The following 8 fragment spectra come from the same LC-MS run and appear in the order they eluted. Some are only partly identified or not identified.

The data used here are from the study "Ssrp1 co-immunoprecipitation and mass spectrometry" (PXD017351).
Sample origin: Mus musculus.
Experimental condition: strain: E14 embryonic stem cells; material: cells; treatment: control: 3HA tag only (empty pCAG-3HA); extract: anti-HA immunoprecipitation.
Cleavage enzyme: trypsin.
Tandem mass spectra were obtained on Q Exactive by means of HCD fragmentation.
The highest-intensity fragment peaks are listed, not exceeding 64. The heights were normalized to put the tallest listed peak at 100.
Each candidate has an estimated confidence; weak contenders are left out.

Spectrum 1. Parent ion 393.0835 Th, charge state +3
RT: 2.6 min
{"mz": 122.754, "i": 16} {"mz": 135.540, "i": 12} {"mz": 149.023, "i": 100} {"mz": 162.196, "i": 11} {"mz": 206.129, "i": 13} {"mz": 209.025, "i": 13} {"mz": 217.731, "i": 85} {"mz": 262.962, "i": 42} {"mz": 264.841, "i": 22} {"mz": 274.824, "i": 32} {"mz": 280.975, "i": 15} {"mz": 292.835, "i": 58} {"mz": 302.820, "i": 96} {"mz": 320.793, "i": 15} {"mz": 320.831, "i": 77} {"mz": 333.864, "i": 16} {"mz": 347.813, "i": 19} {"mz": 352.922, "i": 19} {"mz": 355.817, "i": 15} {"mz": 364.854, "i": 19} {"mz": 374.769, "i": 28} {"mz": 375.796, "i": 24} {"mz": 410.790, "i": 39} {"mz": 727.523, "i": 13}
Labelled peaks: no ion series assigned
Interpretation: unknown
Precursor neutral mass: 1176.229 Da

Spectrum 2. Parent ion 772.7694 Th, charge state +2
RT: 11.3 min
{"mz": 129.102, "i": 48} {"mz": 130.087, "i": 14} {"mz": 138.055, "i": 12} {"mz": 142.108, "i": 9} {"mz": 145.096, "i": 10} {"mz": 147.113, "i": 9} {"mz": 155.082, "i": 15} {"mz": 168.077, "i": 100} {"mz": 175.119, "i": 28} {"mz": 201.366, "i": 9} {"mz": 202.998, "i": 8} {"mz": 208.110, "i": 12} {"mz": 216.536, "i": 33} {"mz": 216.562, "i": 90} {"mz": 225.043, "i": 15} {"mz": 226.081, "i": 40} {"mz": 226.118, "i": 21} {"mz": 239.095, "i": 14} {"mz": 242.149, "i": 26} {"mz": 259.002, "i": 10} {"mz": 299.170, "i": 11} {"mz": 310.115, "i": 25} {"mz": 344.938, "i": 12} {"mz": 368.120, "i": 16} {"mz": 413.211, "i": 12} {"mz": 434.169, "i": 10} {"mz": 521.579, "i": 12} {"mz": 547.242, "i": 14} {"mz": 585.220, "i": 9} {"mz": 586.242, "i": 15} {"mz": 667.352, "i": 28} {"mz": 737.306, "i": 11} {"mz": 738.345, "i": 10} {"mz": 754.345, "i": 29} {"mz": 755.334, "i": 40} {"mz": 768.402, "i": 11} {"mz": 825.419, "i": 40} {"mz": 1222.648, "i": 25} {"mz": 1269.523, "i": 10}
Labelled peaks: no ion series assigned
Interpretation: none found
Precursor neutral mass: 1543.524 Da

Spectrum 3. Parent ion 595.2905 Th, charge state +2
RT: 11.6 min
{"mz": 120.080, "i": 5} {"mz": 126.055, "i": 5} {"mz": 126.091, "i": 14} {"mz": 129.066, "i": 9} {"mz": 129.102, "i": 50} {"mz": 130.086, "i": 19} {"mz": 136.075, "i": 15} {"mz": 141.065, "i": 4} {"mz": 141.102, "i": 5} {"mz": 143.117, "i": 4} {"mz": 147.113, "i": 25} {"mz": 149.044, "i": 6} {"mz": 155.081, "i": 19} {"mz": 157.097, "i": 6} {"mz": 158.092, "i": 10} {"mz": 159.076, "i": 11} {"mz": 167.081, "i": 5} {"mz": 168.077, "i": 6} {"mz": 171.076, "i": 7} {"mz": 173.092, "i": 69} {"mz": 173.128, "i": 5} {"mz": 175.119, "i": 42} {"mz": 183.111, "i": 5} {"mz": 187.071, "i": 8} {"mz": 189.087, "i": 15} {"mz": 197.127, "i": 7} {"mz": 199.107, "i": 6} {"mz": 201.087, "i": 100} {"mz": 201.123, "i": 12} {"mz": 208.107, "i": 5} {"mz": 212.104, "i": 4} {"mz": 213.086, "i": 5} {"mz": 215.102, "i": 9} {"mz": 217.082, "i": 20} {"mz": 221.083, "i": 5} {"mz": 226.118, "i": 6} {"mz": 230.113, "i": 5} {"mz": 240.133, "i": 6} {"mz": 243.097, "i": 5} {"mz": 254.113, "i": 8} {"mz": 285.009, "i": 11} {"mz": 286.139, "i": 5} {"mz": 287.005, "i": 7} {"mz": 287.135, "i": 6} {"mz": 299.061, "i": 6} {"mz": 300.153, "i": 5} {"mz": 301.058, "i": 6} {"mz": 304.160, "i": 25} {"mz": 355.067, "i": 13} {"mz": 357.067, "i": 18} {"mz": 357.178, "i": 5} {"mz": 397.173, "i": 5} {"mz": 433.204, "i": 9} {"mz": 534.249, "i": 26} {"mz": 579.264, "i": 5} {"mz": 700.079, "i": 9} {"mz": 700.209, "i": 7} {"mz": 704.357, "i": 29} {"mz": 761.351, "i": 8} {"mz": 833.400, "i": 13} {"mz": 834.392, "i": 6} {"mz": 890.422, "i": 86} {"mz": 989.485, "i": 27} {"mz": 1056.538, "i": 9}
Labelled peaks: no ion series assigned
Interpretation: unknown
Precursor neutral mass: 1188.566 Da

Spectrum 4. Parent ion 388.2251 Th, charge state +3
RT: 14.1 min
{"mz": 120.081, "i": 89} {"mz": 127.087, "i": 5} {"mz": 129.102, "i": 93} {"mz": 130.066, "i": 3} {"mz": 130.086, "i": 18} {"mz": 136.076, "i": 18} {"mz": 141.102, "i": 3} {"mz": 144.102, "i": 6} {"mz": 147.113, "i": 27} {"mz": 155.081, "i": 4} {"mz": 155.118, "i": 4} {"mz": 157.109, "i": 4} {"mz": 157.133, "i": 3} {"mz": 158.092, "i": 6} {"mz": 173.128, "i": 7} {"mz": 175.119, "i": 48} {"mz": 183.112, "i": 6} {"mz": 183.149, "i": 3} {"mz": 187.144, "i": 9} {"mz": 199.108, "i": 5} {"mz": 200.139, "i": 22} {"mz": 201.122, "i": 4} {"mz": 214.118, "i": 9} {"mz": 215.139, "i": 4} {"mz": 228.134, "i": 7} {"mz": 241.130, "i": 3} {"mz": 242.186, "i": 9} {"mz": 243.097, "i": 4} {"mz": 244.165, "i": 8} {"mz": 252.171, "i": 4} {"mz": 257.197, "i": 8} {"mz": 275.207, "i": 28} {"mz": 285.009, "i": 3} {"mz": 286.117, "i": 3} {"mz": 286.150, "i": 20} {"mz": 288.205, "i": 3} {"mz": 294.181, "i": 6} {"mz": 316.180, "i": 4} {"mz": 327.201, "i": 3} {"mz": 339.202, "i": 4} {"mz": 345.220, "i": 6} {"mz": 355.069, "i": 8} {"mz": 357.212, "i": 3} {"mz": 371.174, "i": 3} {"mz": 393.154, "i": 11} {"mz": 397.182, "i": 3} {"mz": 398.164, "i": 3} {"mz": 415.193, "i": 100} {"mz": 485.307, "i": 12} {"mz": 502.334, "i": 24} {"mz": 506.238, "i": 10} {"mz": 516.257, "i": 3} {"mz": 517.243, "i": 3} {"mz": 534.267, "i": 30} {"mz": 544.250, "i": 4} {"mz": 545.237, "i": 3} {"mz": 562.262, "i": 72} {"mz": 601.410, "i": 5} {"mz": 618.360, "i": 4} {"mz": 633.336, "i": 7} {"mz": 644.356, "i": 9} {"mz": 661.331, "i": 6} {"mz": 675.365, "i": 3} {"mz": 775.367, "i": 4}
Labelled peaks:
ion	m/z
y1+ +K	147.113
y2+ +K	275.207
y4+ +NI	502.334
b2+ +RE	286.150
b3+ +E	415.193
b4+ +F	562.262
b5+ +V	661.331
b6+ +N	775.367
y1-H2O+	129.102
y1-NH3+	130.086
y2-H2O+	257.197
y4-NH3+	485.307
b3-H2O+	397.182
b3-NH3+	398.164
b4-H2O+	544.250
b4-NH3+	545.237
a4+	534.267
a5+	633.336
internal-NI-CO	200.139
internal-VN	214.118
internal-NI	228.134
internal-IK	242.186
internal-VNI	327.201
immonium F	120.081
Interpretation: REEFVNIKK
Match probability: 99%
Formula: C52H87N15O15
Intensity explained: 71%
Bonds covered: 7 of 8
Protein match: Protein regulator of cytokinesis 1 (Prc1, Q99K43)
Position in protein: 171-179
Precursor neutral mass: 1161.653 Da
Order not fixed by the main ion series: R1-E2

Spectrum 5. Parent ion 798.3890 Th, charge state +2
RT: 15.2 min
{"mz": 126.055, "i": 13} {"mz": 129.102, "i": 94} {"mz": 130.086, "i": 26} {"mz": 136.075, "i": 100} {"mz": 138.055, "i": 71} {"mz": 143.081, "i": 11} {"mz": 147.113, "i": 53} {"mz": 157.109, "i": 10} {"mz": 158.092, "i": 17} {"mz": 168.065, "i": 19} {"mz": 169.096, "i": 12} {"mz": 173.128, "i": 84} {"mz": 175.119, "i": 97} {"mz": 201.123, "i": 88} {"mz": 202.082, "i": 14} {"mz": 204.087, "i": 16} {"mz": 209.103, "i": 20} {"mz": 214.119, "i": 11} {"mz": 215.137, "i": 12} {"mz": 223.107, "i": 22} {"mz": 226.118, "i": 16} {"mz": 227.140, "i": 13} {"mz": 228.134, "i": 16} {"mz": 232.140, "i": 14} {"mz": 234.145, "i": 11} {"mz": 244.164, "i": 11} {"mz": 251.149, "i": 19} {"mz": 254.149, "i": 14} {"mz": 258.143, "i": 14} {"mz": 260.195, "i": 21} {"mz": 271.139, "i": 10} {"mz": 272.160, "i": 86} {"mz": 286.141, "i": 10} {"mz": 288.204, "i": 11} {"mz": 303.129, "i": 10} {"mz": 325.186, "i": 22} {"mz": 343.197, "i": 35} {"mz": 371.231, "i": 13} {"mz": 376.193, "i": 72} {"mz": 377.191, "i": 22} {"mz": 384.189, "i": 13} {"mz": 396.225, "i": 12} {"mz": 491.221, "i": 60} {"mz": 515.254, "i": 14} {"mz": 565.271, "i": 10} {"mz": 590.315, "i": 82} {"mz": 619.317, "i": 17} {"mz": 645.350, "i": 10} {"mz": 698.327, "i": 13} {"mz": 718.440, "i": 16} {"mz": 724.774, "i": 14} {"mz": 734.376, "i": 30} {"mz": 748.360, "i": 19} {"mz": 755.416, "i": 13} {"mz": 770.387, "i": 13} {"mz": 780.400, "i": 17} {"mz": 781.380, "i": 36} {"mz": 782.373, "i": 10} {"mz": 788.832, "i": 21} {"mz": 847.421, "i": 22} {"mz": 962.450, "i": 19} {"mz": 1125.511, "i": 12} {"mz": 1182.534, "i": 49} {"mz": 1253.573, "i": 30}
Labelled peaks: no ion series assigned
Interpretation: unidentified
Precursor neutral mass: 1594.763 Da

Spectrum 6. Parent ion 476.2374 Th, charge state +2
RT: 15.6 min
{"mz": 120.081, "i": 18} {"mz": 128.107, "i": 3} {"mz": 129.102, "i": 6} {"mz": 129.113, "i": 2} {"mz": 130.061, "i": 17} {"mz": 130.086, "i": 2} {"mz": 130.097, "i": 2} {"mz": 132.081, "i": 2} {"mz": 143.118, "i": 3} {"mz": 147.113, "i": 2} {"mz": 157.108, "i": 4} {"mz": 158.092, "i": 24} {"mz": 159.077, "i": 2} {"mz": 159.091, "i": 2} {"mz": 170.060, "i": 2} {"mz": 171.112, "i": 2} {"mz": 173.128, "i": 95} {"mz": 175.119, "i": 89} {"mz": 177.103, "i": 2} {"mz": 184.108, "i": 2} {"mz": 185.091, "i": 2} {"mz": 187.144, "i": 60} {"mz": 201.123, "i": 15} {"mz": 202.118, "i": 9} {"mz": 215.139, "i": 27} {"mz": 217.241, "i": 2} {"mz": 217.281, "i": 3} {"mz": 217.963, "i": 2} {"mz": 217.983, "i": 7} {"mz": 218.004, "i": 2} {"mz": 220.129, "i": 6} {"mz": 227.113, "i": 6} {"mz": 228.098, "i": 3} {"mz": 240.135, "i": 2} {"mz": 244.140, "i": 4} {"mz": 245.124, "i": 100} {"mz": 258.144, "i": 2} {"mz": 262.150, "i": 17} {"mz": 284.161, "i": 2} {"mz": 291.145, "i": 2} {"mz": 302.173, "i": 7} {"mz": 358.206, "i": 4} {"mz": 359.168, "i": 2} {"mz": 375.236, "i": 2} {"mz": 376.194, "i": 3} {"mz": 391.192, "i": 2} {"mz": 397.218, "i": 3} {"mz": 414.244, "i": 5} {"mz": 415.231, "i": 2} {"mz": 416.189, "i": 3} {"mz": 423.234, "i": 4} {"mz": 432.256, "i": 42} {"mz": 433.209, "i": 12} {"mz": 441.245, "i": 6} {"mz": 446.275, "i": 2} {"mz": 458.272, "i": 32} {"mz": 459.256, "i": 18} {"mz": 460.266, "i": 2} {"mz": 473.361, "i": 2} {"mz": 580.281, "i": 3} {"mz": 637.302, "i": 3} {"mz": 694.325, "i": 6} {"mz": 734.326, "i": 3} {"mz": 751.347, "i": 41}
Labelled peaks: no ion series assigned
Interpretation: unknown
Precursor neutral mass: 950.460 Da

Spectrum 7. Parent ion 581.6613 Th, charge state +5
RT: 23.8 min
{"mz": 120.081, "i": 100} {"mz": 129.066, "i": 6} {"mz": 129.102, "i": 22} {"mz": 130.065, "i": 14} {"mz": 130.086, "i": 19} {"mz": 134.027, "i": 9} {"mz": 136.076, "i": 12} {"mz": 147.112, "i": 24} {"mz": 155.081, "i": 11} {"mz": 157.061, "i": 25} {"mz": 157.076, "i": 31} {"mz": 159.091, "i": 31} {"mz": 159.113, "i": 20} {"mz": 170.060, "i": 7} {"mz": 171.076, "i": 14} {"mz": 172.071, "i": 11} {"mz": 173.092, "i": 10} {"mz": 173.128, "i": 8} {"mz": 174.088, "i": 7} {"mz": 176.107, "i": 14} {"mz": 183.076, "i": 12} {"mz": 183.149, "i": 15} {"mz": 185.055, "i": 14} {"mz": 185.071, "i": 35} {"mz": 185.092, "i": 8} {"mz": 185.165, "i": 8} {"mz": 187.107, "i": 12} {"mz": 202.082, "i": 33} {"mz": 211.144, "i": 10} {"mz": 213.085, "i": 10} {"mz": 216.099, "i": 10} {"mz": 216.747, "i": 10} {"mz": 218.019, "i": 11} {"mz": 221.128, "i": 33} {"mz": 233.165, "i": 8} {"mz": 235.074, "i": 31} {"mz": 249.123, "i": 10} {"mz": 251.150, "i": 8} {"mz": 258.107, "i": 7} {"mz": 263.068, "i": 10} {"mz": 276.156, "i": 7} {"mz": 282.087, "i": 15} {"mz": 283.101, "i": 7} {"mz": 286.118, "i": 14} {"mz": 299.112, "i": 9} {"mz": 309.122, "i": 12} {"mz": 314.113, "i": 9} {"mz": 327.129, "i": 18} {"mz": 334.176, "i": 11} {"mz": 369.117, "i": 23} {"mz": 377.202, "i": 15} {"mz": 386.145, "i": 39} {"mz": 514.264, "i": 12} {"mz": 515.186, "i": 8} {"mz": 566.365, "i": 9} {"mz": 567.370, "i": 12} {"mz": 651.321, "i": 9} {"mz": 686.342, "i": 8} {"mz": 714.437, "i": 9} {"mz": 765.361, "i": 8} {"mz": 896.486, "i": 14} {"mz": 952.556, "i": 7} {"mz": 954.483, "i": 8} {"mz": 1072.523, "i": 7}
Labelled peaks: no ion series assigned
Interpretation: unassigned
Precursor neutral mass: 2903.270 Da

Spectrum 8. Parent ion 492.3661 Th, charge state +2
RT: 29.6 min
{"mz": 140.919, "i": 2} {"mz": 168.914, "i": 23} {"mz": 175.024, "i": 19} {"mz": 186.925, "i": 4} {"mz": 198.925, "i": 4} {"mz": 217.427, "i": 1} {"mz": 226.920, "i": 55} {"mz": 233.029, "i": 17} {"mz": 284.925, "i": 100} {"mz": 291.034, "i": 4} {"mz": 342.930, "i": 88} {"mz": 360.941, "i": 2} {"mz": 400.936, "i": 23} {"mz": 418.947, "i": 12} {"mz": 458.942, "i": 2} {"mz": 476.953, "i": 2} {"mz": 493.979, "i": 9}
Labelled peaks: no ion series assigned
Interpretation: no reliable match
Precursor neutral mass: 982.718 Da